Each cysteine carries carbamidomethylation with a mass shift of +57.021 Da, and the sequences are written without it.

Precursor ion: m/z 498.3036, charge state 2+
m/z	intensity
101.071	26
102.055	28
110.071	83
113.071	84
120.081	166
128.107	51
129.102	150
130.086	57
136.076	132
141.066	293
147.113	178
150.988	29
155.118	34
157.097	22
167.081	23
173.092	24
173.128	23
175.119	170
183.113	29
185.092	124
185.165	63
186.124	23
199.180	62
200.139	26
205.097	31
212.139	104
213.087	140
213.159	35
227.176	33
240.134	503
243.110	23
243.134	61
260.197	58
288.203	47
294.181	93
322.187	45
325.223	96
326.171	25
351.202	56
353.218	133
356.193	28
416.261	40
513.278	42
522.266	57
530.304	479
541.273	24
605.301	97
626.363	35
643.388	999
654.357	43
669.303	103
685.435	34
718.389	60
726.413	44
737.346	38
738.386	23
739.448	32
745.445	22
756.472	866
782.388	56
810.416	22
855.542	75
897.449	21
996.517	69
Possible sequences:
* [+26.0157]-GGVIINQIR (highly likely, 85%)
* something else (less likely, 15%)
PTMs: an acetaldehyde adduct on the N-terminus | Monoisotopic mass: 994.5924 Da | Error: +0.3 ppm | Share of listed intensity explained: 66% | Bond coverage: 7 of 8 | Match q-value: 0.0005 | Observed mass: 994.593 Da | Order not fixed by the main ion series: G1-G2
Matched peaks:
101.071	26	immonium Q
102.055	28	?
110.071	83	?
113.071	84	a2
120.081	166	?
128.107	51	?
129.102	150	int(GV-CO)
130.086	57	?
136.076	132	?
141.066	293	b2
147.113	178	?
150.988	29	?
155.118	34	?
157.097	22	int(GV)
167.081	23	?
173.092	24	?
173.128	23	?
175.119	170	y1
183.113	29	?
185.092	124	?
185.165	63	int(VI-CO)
186.124	23	?
199.180	62	int(II-CO)
200.139	26	?
205.097	31	?
212.139	104	a3
213.087	140	?
213.159	35	int(VI)
227.176	33	int(II)
240.134	503	b3
243.110	23	int(NQ)
243.134	61	?
260.197	58	?
288.203	47	y2
294.181	93	?
322.187	45	?
325.223	96	a4
326.171	25	?
351.202	56	?
353.218	133	b4
356.193	28	int(INQ)
416.261	40	y3
513.278	42	y4-NH3
522.266	57	?
530.304	479	y4
541.273	24	?
605.301	97	?
626.363	35	y5-NH3
643.388	999	y5
654.357	43	?
669.303	103	?
685.435	34	?
718.389	60	?
726.413	44	?
737.346	38	?
738.386	23	?
739.448	32	y6-NH3
745.445	22	?
756.472	866	y6
782.388	56	?
810.416	22	?
855.542	75	y7
897.449	21	?
996.517	69	?

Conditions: Organism: Nicotiana benthamiana. Recorded for this sample: material: leaf nuclear fractions and isolated Cajal bodies; extract: fluorescence-activated sorted nuclei and particles, crosslink reversed; method: label-free, Orbitrap Exploris 480, top20 HCD; pooled peak list. Cleavage enzyme: trypsin. Where isotope peaks gave a fragment's charge, it was converted to its singly charged m/z.